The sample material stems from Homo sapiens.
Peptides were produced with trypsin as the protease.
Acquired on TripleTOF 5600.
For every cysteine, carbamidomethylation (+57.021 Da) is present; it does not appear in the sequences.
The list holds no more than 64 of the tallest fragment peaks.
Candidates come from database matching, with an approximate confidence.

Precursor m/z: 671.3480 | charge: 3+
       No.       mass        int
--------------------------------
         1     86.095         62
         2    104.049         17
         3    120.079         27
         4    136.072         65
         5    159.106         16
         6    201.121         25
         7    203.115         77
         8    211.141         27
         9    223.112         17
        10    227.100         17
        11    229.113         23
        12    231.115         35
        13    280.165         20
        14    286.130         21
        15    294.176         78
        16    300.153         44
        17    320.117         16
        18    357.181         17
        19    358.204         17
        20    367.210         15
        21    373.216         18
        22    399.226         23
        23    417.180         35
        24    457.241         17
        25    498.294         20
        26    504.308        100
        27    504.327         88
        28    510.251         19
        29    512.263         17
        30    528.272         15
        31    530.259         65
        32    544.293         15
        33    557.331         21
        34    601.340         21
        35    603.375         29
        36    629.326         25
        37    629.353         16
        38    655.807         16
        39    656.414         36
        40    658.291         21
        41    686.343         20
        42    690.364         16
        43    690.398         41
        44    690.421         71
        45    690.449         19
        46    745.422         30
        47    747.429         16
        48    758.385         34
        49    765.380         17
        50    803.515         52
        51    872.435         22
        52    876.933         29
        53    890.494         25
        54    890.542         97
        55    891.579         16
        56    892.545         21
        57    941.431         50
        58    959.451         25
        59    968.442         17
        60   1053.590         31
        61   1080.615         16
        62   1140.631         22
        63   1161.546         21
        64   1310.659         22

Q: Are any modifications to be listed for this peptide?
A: Negative.

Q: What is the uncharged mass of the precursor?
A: Neutral mass: 2011.022 Da; formula: (m/z − 1.00728) × 3.

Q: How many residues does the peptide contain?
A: 18 amino acid residues.

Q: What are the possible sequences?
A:
  MVADLVENSYSISVPIFK	0.99

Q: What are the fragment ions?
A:
294.176,y2 +FK
504.327,y4 +PI
603.375,y5 +V
690.421,y6 +S
803.515,y7 +I
890.542,y8 +S
1053.590,y9 +Y
1140.631,y10 +S
231.115,b2 +MV
417.180,b4 +AD
530.259,b5 +L
629.326,b6 +V
758.385,b7 +E
872.435,b8 +N
959.451,b9 +S
512.263,b5-H2O
941.431,b9-H2O
601.340,a6
300.153,internal ADL
399.226,internal VADL
86.095,L/I immonium
120.079,F immonium

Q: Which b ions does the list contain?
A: b2, b4, b5, b6, b7, b8 and b9.

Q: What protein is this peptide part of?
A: Vigilin (HDLBP, Q00341), residues 573 to 590.

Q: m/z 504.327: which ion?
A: m/z 504.327 is assigned as y4, that is, the last 4 residues (PIFK), charge 1+.

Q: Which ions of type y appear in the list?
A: y2, y4, y5, y6, y7, y8, y9 and y10.